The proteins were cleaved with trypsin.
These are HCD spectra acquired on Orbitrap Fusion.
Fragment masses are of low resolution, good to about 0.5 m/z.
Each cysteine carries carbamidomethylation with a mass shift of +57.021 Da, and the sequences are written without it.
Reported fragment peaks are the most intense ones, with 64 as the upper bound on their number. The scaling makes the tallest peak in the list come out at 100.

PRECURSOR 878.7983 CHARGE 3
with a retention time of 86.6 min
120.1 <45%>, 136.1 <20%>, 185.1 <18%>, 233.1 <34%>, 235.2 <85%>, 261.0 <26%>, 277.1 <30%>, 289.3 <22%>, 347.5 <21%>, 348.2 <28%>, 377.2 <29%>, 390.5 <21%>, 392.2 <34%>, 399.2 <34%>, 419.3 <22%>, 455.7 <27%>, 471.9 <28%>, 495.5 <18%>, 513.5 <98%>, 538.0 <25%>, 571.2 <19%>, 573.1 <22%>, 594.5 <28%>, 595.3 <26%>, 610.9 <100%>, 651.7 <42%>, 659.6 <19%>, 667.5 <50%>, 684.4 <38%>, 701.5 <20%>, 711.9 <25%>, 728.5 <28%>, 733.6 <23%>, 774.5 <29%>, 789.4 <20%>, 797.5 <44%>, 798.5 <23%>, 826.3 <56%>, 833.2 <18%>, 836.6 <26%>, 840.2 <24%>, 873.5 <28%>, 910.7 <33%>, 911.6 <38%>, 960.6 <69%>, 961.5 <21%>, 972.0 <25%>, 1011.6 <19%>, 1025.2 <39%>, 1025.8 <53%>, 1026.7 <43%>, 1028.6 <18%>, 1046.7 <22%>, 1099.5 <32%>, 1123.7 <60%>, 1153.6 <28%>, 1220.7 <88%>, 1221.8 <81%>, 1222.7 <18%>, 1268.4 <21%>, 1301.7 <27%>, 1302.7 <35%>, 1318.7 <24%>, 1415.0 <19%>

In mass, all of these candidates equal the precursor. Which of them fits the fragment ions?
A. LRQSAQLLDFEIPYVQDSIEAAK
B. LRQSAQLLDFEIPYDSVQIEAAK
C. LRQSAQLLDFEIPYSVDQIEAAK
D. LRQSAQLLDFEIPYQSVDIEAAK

The answer is C, LRQSAQLLDFEIPYSVDQIEAAK. The b and y ions that match come to 17 for A, 17 for B, 19 for C and 16 for D.

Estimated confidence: firm
Labelled peaks: 289.3 [y3]; 659.6 [y6]; 774.5 [y7]; 873.5 [y8]; 960.6 [y9]; 1123.7 [y10]; 1220.7 [y11]; 610.9 [y11^2]; 667.5 [y12^2]; 684.4 [b6]; 797.5 [b7]; 399.2 [b7^2]; 910.7 [b8]; 513.5 [b9^2]; 1301.7 [b11]; 651.7 [b11^2]; 1415.0 [b12]; 120.1 [immonium F]; 136.1 [immonium Y]; 798.5 [b7 13C]; 961.5 [y9 13C]; 1221.8 [y11 13C]